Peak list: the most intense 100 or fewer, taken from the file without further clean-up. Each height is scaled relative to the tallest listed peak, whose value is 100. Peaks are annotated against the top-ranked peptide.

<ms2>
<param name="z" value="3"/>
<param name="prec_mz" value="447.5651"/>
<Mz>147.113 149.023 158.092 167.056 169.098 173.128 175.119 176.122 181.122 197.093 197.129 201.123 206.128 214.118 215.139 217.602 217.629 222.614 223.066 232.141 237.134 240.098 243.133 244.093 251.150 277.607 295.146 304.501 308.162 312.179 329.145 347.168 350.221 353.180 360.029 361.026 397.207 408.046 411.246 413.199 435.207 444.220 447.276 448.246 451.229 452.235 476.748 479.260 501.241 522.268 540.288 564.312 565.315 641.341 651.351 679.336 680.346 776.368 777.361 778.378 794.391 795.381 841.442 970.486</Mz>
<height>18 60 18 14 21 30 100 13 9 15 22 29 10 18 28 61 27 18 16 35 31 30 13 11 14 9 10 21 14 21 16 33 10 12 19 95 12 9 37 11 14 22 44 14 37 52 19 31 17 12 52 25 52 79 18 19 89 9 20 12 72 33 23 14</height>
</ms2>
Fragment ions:
y1-NH3	158.092
y1	175.119
y1 isotope	176.122
y3^2+	206.128
b2-H2O	240.098
y2-NH3	295.146
y2	312.179
b3-H2O	353.180
y3	411.246
y8-H2O^2+	476.748
y4-H2O	522.268
y4	540.288
y5	641.341
y7	841.442
y8	970.486
Possible identities:
- EQIESLTEVHR (confidence 0.99)
Mods: none | Formula: C56H93N17O21 | Monoisotopic mass: 1339.6732 Da | Intensity explained: 25% | Cleavages seen: 7 of 10 | Observed mass: 1339.673 Da | Order not shown by the fragments: E1-I3, S5-L6

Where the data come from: The sample comes from Homo sapiens. The study tests a T2A self-cleaving peptide and a non-cleavable mutant as matched controls for TurboID proximity labeling, so that the protein of interest is present in both experimental and control setups. It is applied to find interactors of the glucocorticoid receptor and the SARS-CoV-2 nucleocapsid and NSP7 proteins in doxycycline-inducible human cells. Sample conditions: material: cells; extract: streptavidin pull-down of biotinylated proteins. The protease used was trypsin. Instrument of acquisition: Q Exactive HF. Where isotope peaks gave a fragment's charge, it was converted to its singly charged m/z.